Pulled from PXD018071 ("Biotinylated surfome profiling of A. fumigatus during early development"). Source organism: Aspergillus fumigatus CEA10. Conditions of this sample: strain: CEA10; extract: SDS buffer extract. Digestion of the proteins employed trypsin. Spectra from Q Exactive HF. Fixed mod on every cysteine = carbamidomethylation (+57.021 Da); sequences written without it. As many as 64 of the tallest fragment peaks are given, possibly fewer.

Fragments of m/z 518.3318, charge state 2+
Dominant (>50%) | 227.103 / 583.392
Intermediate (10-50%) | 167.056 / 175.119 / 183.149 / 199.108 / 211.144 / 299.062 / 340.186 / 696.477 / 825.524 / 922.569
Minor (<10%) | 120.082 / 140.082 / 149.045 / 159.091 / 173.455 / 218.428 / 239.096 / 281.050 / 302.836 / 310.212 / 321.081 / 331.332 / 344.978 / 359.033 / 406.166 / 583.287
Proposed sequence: IPEIPIVVR
Certainty: 0.99
Modified residues: none
Calculated monoisotopic mass: 1034.6488 Da
Precursor error: +0.2 ppm
Matched intensity: 72%
Cleavages seen: 5 of 8
Stretches of unproven order: P5-V8
Ions assigned: y(1) at 175.119, y(5) at 583.392, y(6) at 696.477, y(7) at 825.524, y(8) at 922.569, b(2) at 211.144, b(3) at 340.186, a(2) at 183.149, internal PE-28 at 199.108, internal PE at 227.103, internal PIV at 310.212